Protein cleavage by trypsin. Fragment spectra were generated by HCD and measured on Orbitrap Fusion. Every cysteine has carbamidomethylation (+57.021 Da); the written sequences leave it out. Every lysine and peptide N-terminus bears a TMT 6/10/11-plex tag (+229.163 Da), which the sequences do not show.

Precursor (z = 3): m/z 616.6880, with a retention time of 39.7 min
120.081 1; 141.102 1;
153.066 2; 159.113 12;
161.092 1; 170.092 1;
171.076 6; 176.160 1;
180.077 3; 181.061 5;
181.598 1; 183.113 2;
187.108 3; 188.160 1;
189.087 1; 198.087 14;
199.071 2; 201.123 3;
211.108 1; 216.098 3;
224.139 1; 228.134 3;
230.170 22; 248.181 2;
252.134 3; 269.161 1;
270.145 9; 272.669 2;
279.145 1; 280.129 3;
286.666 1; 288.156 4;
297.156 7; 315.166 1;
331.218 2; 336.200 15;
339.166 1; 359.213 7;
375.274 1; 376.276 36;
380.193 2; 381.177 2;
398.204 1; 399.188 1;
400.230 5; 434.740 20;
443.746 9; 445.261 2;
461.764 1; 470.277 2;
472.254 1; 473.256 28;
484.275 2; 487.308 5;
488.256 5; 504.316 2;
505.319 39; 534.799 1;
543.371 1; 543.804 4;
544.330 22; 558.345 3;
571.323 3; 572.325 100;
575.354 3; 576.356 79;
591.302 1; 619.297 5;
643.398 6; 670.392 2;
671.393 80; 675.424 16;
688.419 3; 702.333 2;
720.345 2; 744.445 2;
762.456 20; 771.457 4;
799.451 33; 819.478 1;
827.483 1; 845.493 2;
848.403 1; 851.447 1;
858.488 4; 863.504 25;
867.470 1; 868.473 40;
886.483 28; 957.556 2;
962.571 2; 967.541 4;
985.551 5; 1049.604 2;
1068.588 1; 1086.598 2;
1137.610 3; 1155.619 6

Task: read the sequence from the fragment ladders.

Precursor (3+) at m/z 616.6880: neutral mass 1847.042 Da.

From a start of water plus a proton (19.018), the y ions read from the C-terminal end:
y1 376.276: +357.258 = K(+229.16)
y2 505.319: +129.043 = E
y3 576.356: +71.037 = A
y4 675.424: +99.068 = V
y5 762.456: +87.032 = S
y6 863.504: +101.048 = T
y7 962.571: +99.067 = V
y8 1049.604: +87.033 = S
MH+ minus the last y ion: 798.45 = a stretch that the mass alone does not identify

b ions, from the N-terminus, starting at a proton (1.007):
b1 359.213: +358.206 = E with the terminal +229.16
b2 473.256: +114.043 = N
b3 572.325: +99.069 = V
b4 671.393: +99.068 = V
b5 799.451: +128.058 = Q
b6 886.483: +87.032 = S
b7 985.551: +99.068 = V
b8 1086.598: +101.047 = T

matched_peptide = ENVVQSVTSVAEK; calculated_mass = 1847.041 Da.

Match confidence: 0.99
Annotated peaks:
ion	m/z
int SV-CO	159.113
int TS-CO	161.092
int TS-H2O	171.076
int VT-H2O	183.113
int SV	187.108
int TS	189.087
int QS-H2O	198.087
int VT	201.123
int QS	216.098
int VQ	228.134
intact tag	230.170
int SVT-H2O	270.145
int SVT	288.156
int VQS-H2O	297.156
int VQS	315.166
a1	331.218
b1	359.213
y1	376.276
a2	445.261
b2	473.256
y2-H2O	487.308
y2	505.319
a3	544.330
y3-H2O	558.345
b3	572.325
y3	576.356
a4	643.398
b4	671.393
y4	675.424
y5-H2O	744.445
y5	762.456
a5	771.457
b5	799.451
y6-H2O	845.493
a6	858.488
y6	863.504
b6-H2O	868.473
b6	886.483
a7	957.556
y7	962.571
b7-H2O	967.541
b7	985.551
y8	1049.604
b8-H2O	1068.588
b8	1086.598
b9-H2O	1155.619